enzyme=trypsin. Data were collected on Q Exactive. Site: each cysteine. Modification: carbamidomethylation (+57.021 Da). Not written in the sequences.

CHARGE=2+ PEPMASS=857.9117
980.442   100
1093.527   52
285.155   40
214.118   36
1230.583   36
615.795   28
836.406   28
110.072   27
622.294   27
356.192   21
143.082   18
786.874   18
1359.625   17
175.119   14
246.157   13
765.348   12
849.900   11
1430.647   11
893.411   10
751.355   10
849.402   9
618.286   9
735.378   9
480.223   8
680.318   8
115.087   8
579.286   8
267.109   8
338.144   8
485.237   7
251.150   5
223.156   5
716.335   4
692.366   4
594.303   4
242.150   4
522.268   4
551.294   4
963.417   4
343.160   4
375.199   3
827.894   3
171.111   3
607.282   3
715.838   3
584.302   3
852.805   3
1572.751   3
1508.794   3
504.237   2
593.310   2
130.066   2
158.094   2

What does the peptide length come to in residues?
15 residues.

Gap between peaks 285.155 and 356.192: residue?
Gap: 71.037 | Match: alanine (A) | Residue mass: 71.037

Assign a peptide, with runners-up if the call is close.
[Carbamyl]-VAAAEHISQFNEEAR - probable

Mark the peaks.
- imm. H, 110.072
- a1+, 115.087
- b1+, 143.082
- y1-NH3+, 158.094
- y1+, 175.119
- b2+, 214.118
- int. HI-CO, 223.156
- y2+, 246.157
- int. HI, 251.150
- int. EH, 267.109
- b3+, 285.155
- int. AEH, 338.144
- int. AAAE, 343.160
- b4+, 356.192
- y3+, 375.199
- b5+, 485.237
- y4+, 504.237
- a6+, 594.303
- y10-NH3++, 607.282
- y10++, 615.795
- y5+, 618.286
- b6+, 622.294
- y11++, 680.318
- y12++, 715.838
- y12++ isotope, 716.335
- b7+, 735.378
- y13++, 751.355
- y6+, 765.348
- y14++, 786.874
- parent-NH3++, 849.402
- parent-NH3++ isotope, 849.900
- y7+, 893.411
- y8-NH3+, 963.417
- y8+, 980.442
- y9+, 1093.527
- y10+, 1230.583
- y11+, 1359.625
- y14+, 1572.751

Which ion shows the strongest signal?
Ion: y8+. m/z: 980.442. Corresponds to the last 8 residues (SQFNEEAR), charge 1+.

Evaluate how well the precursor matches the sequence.
The theoretical value, m/z 857.9108, yields a relative error of +1.0 ppm.